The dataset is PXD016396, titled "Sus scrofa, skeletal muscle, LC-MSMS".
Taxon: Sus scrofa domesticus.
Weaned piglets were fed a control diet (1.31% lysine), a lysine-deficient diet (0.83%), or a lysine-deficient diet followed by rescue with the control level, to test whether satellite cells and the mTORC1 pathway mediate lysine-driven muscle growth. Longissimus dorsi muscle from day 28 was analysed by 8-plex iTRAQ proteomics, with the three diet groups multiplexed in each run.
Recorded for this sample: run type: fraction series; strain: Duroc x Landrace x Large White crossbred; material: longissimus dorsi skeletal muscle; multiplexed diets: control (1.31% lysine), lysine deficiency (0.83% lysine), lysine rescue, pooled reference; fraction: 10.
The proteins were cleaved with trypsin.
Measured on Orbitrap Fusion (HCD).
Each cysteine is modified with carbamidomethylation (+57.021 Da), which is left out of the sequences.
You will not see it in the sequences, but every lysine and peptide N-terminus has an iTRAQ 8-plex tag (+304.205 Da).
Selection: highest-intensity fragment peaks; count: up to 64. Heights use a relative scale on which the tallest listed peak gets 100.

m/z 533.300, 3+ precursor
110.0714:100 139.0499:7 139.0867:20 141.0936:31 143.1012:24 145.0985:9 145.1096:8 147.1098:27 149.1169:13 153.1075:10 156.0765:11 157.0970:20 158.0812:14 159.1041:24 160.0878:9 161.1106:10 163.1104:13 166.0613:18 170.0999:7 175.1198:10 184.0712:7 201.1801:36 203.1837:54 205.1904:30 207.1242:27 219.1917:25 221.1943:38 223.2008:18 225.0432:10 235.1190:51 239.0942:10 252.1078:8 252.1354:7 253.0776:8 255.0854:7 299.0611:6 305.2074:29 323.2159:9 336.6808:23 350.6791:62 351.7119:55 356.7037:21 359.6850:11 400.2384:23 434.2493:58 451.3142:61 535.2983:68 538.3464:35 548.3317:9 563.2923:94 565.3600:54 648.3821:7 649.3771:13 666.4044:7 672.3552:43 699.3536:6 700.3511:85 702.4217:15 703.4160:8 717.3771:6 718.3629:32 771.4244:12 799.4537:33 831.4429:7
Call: EEHVPHNK
Estimated confidence: confident
Elemental formula: C56[13C]14H112N20[15N]2O20 | Monoisotopic mass: 1596.8834 Da | Share of listed intensity explained: 54% | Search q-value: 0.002 | Measured neutral mass: 1596.878 Da
Annotation:
110.0714 100 imm(H)
139.0499 7 ?
139.0867 20 ?
141.0936 31 ?
143.1012 24 ?
145.0985 9 ?
145.1096 8 ?
147.1098 27 ?
149.1169 13 ?
153.1075 10 ?
156.0765 11 ?
157.0970 20 ?
158.0812 14 ?
159.1041 24 ?
160.0878 9 ?
161.1106 10 ?
163.1104 13 ?
166.0613 18 ?
170.0999 7 ?
175.1198 10 ?
184.0712 7 ?
201.1801 36 ?
203.1837 54 ?
205.1904 30 ?
207.1242 27 internal-PH-28
219.1917 25 ?
221.1943 38 ?
223.2008 18 ?
225.0432 10 ?
235.1190 51 internal-PH
239.0942 10 ?
252.1078 8 internal-HN
252.1354 7 ?
253.0776 8 ?
255.0854 7 ?
299.0611 6 ?
305.2074 29 whole tag
323.2159 9 ?
336.6808 23 ?
350.6791 62 b3^2
351.7119 55 y3^2
356.7037 21 ?
359.6850 11 ?
400.2384 23 y4^2
434.2493 58 b1
451.3142 61 y1
535.2983 68 a2
538.3464 35 ?
548.3317 9 y2-17
563.2923 94 b2
565.3600 54 y2
648.3821 7 ?
649.3771 13 ?
666.4044 7 ?
672.3552 43 a3
699.3536 6 ?
700.3511 85 b3
702.4217 15 y3
703.4160 8 ?
717.3771 6 ?
718.3629 32 ?
771.4244 12 ?
799.4537 33 y4
831.4429 7 ?